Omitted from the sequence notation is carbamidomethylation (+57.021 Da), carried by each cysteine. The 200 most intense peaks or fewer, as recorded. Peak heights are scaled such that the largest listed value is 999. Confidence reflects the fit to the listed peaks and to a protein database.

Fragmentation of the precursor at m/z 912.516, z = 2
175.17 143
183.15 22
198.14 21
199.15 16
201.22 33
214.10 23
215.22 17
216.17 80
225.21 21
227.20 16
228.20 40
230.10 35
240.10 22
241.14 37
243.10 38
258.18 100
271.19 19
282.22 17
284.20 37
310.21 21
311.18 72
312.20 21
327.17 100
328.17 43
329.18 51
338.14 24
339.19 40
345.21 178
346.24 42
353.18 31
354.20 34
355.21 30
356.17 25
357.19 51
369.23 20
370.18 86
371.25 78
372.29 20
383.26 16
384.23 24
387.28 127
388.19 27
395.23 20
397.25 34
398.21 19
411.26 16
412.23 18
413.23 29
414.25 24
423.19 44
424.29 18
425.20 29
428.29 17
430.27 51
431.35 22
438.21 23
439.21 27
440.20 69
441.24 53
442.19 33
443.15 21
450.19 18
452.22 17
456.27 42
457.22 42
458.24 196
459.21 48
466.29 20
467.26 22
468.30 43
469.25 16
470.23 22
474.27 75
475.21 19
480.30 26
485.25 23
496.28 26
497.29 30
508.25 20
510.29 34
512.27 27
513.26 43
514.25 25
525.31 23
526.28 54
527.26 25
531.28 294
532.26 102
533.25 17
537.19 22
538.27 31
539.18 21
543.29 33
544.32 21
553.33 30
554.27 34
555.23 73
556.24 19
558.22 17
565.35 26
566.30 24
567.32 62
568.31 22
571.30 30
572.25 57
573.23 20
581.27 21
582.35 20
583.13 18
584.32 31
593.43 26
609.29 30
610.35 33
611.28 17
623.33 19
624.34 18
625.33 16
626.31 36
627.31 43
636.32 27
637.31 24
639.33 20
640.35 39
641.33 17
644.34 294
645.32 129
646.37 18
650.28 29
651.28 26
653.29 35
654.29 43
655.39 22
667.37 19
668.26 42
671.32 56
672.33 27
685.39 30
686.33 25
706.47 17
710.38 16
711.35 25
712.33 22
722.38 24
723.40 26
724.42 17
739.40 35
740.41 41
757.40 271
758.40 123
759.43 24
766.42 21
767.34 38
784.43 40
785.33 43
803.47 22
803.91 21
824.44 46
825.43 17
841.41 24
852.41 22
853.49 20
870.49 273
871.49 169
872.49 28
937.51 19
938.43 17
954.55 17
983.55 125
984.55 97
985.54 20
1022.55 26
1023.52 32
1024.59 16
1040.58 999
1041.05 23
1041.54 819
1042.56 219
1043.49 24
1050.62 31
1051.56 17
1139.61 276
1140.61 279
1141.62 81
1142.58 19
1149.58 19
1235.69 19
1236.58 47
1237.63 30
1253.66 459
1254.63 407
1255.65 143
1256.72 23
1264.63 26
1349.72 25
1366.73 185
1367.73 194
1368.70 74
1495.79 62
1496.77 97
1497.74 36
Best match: ISQELNVGLLILGSPDR (confidence 99%)
PTMs: none | Molecular formula: C80H138N22O26 | Theoretical neutral mass: 1823.0153 Da | Matched intensity: 51% | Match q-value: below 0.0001 | Protein: UspA (Tery_4503, Q10W85) | Taxon: Trichodesmium erythraeum | Residues the ladder does not order: I1-Q3, P15-D16
Ion assignments: 175.17 (y1), 183.15 (b2-H2O), 311.18 (b3-H2O), 329.18 (b3), 370.18 (y3-NH3), 387.28 (y3), 388.19 (y3 13C), 430.27 (a4), 440.20 (b4-H2O), 457.22 (y4-NH3), 458.24 (b4), 459.21 (b4 13C), 474.27 (y4), 475.21 (y4 13C), 513.26 (y5-H2O), 531.28 (y5), 532.26 (y5 13C), 543.29 (a5), 553.33 (b5-H2O), 554.27 (b5-NH3), 571.30 (b5), 626.31 (y6-H2O), 644.34 (y6), 645.32 (y6 13C), 668.26 (b6-NH3), 685.39 (b6), 740.41 (y7-NH3), 757.40 (y7), 758.40 (y7 13C), 766.42 (b7-H2O), 767.34 (b7-NH3), 784.43 (b7), 824.44 (b8-NH3), 825.43 (b8-NH3 13C), 841.41 (b8), 870.49 (y8), 871.49 (y8 13C), 983.55 (y9), 984.55 (y9 13C), 1022.55 (y10-H2O), 1023.52 (y10-NH3), 1024.59 (y10-NH3 13C), 1040.58 (y10), 1050.62 (b10-NH3), 1051.56 (b10-NH3 13C), 1139.61 (y11), 1253.66 (y12), 1254.63 (y12 13C), 1349.72 (y13-NH3), 1366.73 (y13), 1367.73 (y13 13C), 1495.79 (y14)

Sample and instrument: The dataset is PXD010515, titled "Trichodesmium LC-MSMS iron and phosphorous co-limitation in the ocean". Sampled organism(s): Trichodesmium erythraeum IMS101. enzyme=trypsin. Measured on Orbitrap Fusion. Fragments were measured at unit resolution, so match them within 0.5 m/z.